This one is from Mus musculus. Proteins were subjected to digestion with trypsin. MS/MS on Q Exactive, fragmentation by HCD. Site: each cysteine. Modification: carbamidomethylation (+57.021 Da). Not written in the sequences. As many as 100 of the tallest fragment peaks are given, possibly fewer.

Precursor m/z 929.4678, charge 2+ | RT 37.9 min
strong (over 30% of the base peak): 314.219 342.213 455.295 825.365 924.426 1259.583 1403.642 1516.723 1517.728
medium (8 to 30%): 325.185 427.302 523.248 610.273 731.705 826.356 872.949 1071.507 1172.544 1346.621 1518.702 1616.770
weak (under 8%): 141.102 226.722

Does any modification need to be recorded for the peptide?
Yes, record a diglycine remnant of ubiquitin on K1.

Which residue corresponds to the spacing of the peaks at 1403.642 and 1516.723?
The step is 113.081; leucine or isoleucine (L/I) has residue mass 113.084 and matches it.

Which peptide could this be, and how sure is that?
K(+114.04)VLGSSTFVTNSSSSSR (99%)

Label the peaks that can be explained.
523.248 y(5)
610.273 y(6)
825.365 y(8)
924.426 y(9)
1071.507 y(10)
1172.544 y(11)
1259.583 y(12)
1346.621 y(13)
1403.642 y(14)
1516.723 y(15)
342.213 b(2)
455.295 b(3)
325.185 b(2)-NH3
314.219 a(2)
427.302 a(3)
1517.728 y(15) isotope

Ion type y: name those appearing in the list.
y5, y6, y8, y9, y10, y11, y12, y13, y14 and y15.

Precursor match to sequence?
The calculated value is m/z 929.4687, and the resulting error is -1.0 ppm.